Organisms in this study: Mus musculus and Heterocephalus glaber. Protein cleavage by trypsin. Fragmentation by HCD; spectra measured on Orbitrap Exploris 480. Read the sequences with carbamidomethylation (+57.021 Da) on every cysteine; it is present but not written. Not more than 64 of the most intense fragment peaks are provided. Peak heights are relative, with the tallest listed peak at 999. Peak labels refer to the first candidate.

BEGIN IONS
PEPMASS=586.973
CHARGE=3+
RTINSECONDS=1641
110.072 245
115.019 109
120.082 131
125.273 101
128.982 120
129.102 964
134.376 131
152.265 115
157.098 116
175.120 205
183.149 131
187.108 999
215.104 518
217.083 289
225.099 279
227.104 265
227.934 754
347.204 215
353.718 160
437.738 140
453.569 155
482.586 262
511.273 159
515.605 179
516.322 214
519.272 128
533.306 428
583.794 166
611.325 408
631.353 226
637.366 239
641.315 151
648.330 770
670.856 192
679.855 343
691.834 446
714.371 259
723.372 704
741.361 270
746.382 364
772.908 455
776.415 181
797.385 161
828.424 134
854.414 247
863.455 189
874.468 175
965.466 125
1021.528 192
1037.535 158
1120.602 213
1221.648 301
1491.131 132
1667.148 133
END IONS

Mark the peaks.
{"imm. H": 110.072, "y1": 175.120, "a2": 187.108, "b2": 215.104, "internal-SH": 225.099, "y3": 347.204, "y14^3": 482.586, "y10^2": 511.273, "y15^3": 515.605, "y5": 533.306, "y12^2": 611.325, "y6": 648.330, "y13-H2O^2": 670.856, "y13^2": 679.855, "y14-H2O^2": 714.371, "y14^2": 723.372, "y15^2": 772.908, "b10-H2O": 965.466, "y10": 1021.528, "y11": 1120.602, "y12": 1221.648}

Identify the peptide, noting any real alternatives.
1. DVVSHTVSSAKDSVATR - 0.99